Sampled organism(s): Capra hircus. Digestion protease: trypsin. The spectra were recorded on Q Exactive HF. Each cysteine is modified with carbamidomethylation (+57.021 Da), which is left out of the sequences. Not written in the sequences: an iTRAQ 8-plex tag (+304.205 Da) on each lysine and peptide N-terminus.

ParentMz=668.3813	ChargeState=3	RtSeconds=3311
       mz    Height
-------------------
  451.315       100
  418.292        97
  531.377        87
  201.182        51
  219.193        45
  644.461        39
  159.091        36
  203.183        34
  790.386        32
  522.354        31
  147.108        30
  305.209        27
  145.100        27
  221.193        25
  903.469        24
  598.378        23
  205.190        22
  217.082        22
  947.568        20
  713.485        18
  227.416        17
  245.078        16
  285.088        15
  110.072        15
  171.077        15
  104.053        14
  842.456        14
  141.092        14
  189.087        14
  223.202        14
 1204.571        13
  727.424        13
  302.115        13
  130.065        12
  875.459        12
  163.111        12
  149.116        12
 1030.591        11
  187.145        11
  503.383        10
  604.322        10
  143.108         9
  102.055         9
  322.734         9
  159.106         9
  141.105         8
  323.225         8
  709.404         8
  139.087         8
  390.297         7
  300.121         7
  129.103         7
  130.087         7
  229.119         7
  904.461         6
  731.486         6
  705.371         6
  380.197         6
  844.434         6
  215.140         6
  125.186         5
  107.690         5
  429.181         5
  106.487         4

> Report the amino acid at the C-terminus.
Residue: lysine (K).

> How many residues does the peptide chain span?
Number of residues: 12.

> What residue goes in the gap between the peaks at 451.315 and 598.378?
The match is phenylalanine (F): gap 147.063, residue mass 147.068.

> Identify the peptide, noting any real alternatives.
LILSTDTLDEFK (confidence 90%)

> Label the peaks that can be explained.
m/z 451.315: y1
m/z 418.292: b1
m/z 531.377: b2
m/z 644.461: b3
m/z 305.209: tag ion
m/z 598.378: y2
m/z 947.568: b6
m/z 713.485: b4-H2O
m/z 842.456: y4
m/z 727.424: y3
m/z 1030.591: b7-H2O
m/z 503.383: a2
m/z 102.055: imm E
m/z 709.404: y3-H2O
m/z 390.297: a1
m/z 731.486: b4